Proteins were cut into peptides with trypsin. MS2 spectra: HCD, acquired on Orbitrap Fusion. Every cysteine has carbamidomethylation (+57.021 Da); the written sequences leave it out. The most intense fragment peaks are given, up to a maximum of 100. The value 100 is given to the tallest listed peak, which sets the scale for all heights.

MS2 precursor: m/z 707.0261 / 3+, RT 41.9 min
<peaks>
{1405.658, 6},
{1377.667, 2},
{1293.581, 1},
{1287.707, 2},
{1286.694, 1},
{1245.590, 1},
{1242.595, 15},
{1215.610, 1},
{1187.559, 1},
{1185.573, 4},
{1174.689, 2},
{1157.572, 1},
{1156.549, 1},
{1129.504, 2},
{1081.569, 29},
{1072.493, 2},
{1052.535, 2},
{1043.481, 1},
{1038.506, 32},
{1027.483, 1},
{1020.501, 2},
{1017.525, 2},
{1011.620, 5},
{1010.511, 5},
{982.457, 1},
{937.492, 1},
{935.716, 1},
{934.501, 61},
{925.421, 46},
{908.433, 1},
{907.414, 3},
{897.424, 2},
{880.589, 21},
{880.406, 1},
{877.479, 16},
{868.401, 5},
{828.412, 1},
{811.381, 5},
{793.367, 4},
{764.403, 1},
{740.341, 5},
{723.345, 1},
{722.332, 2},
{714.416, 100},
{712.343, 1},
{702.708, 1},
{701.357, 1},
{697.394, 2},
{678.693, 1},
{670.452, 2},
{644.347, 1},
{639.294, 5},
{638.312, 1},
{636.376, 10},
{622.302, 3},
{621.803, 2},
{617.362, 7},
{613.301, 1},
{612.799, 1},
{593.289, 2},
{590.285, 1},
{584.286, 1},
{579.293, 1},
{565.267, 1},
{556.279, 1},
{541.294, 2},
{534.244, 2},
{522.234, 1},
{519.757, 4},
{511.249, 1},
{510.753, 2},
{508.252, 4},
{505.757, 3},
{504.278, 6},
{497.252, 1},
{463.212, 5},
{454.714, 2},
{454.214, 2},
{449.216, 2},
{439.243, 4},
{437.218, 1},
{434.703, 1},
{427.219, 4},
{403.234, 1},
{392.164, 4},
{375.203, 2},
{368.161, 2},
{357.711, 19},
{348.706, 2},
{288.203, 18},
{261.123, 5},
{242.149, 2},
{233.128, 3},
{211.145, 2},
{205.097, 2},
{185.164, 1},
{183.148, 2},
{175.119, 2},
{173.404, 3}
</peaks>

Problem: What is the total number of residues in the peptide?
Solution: 20 residues long.

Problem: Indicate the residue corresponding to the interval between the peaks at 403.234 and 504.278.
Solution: Subtraction gives 101.044, which matches the residue mass of threonine (T) (101.048).

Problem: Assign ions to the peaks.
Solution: 175.119 (y1), 183.148 (int(PL-CO)), 205.097 (int(FG)), 211.145 (int(PL)), 233.128 (int(YP-CO)), 261.123 (int(YP)), 288.203 (y2), 348.706 (y6-H2O++), 357.711 (y6++), 368.161 (int(FGY)), 375.203 (int(GGLF)), 403.234 (y3), 427.219 (int(PLTD)), 434.703 (b9++), 437.218 (b4), 439.243 (y7++), 463.212 (b10++), 504.278 (y4), 508.252 (b5), 510.753 (b11-H2O++), 519.757 (b11++), 541.294 (y9++), 584.286 (b12-H2O++), 593.289 (b12++), 612.799 (b13-H2O++), 613.301 (b13-H2O++ iso1), 617.362 (y5), 621.803 (b13++), 622.302 (b13++ iso1), 639.294 (b6), 697.394 (y6-NH3), 701.357 (p-NH3+++), 712.343 (a7), 714.416 (y6), 722.332 (b7-H2O), 740.341 (b7), 793.367 (b8-H2O), 811.381 (b8), 868.401 (b9), 877.479 (y7), 897.424 (a10), 907.414 (b10-H2O), 925.421 (b10), 934.501 (y8), 1010.511 (a11), 1020.501 (b11-H2O), 1038.506 (b11), 1081.569 (y9), 1157.572 (a12), 1185.573 (b12), 1242.595 (b13), 1377.667 (a14), 1405.658 (b14)

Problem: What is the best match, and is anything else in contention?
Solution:
* GIHEAMTAGGLFGYPLTDIR | confident, 99%

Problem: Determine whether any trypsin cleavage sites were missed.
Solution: No.

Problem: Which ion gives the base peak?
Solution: Peak m/z 714.416 -> y6: the last 6 residues (PLTDIR), charge 1+.